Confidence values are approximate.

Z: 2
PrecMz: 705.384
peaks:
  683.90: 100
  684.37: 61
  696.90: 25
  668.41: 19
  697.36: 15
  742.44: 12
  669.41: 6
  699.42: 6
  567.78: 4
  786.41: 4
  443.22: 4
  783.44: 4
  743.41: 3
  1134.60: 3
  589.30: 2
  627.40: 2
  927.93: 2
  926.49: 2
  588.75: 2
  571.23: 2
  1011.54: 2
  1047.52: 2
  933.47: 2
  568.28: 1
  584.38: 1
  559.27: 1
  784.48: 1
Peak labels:
- b10++, 567.78
- b5, 627.40
- y6, 668.41
- y6 iso1, 669.41
- precursor-NH3++, 697.36
- b6, 742.44
- b6 iso1, 743.41
- y7, 783.44
- y7 iso1, 784.48
- b8, 926.49
- b10, 1134.60
Assignment: (+43.01)-KARVEDALHATR (confidence 60%); or K(+43.01)ARVEDALHATR (confidence 20%)
The fragments leave the site open.
Neutral mass: 1408.753 Da

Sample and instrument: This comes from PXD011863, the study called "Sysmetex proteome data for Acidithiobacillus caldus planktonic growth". Sample: Acidithiobacillus caldus. Sample details: material: planktonic cells. Proteolysis: trypsin. What were the spectra measured on? LTQ Orbitrap Elite. Fragment tolerance: 0.5 m/z.